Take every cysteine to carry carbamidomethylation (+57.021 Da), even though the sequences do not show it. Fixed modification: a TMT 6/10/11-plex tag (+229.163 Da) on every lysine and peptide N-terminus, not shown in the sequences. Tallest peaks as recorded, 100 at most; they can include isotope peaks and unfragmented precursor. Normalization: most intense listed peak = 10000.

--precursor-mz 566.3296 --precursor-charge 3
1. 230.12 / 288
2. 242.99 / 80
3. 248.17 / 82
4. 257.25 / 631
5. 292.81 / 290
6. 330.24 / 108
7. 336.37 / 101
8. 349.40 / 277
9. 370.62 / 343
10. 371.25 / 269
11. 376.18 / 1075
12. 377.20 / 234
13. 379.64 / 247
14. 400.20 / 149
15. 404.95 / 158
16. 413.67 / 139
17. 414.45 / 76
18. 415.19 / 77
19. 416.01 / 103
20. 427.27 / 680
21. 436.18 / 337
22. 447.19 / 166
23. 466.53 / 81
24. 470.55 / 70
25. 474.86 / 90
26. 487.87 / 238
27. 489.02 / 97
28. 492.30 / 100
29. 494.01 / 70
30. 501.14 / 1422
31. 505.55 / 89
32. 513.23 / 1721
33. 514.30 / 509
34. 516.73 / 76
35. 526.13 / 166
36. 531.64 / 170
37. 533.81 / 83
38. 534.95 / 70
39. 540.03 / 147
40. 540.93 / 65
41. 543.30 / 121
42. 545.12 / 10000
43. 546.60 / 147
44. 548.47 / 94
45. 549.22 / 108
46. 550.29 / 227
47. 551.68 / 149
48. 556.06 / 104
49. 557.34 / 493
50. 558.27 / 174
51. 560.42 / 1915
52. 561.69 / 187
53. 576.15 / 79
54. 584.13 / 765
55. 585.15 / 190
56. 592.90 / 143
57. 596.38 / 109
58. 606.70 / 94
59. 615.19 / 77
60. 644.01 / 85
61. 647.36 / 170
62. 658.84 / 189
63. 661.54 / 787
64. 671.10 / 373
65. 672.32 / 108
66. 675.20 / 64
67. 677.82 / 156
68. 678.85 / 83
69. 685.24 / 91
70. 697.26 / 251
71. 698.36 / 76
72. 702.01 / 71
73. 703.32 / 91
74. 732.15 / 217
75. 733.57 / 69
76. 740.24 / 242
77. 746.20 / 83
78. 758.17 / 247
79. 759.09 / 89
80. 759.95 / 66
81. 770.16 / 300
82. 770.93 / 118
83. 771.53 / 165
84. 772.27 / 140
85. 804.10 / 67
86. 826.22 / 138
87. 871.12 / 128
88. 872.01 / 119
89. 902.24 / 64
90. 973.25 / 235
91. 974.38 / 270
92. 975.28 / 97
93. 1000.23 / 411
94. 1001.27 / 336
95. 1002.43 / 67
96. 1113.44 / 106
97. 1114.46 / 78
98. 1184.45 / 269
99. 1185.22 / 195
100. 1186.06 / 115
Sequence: GQQQSLELAHK (very high)
Mods: only the fixed ones
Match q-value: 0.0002
Taxon: Mus musculus
Neutral mass: 1695.967 Da
Annotated peaks:
y1	376.18
y2	513.23
y2(2+)	257.25
y3	584.13
y3(2+)	292.81
y4	697.26
b4	671.10
b5	758.17
b6(2+)	436.18
b7	1000.23
b7(2+)	501.14
b8(2+)	557.34
b9	1184.45
b5-H2O	740.24
b5-H2O(2+)	370.62
b6-H2O(2+)	427.27
p-H2O(3+)	560.42
y1 M+1	377.20
y2 M+1	514.30
y3 M+1	585.15
y4 M+1	698.36
b5 M+1	759.09

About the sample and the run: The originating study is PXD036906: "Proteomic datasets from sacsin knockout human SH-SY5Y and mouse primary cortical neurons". Sample origin: Mus musculus. The study asks how loss of sacsin, the protein mutated in the inherited cerebellar ataxia ARSACS, causes cellular deficits. Sacsin knockout and wild type human SH-SY5Y cells and mouse primary cortical neurons were profiled by proteome, phosphoproteome, kinome and surfaceome analyses. The single run here is a TMT-multiplexed primary neuron proteome search result that combines both genotypes. For digestion, trypsin was used. Precursor fragmentation: CID. MS2 resolution: low (0.5 m/z tolerance).